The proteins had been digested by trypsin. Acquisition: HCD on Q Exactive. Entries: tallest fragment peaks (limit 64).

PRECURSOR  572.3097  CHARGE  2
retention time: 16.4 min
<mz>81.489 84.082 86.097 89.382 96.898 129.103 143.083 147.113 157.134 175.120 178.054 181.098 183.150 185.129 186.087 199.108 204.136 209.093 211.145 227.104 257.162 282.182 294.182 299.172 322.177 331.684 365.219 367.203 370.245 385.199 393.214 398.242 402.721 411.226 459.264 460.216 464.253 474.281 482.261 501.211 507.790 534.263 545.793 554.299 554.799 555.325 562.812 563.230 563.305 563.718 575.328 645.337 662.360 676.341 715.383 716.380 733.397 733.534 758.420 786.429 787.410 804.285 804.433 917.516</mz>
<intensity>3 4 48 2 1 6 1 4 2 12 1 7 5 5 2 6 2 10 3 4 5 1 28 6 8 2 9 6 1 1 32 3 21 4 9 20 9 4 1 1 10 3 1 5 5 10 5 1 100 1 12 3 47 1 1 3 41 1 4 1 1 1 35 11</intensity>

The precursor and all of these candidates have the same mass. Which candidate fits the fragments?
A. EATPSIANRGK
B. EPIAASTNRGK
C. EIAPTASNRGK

(B)

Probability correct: 99%
Annotation:
147.113 → y1
204.136 → y2
474.281 → y4
575.328 → y5
662.360 → y6
331.684 → y6^2
733.397 → y7
367.203 → y7^2
804.433 → y8
402.721 → y8^2
917.516 → y9
459.264 → y9^2
507.790 → y10^2
227.104 → b2
411.226 → b4
482.261 → b5
129.103 → y1-18
645.337 → y6-17
715.383 → y7-18
786.429 → y8-18
787.410 → y8-17
209.093 → b2-18
322.177 → b3-18
393.214 → b4-18
464.253 → b5-18
199.108 → a2
563.305 → prec-18^2
143.083 → int. AA
157.134 → int. IA-28
183.150 → int. PI-28
185.129 → int. IA
211.145 → int. PI
282.182 → int. PIA
84.082 → imm(K-17)
86.097 → imm(L/I)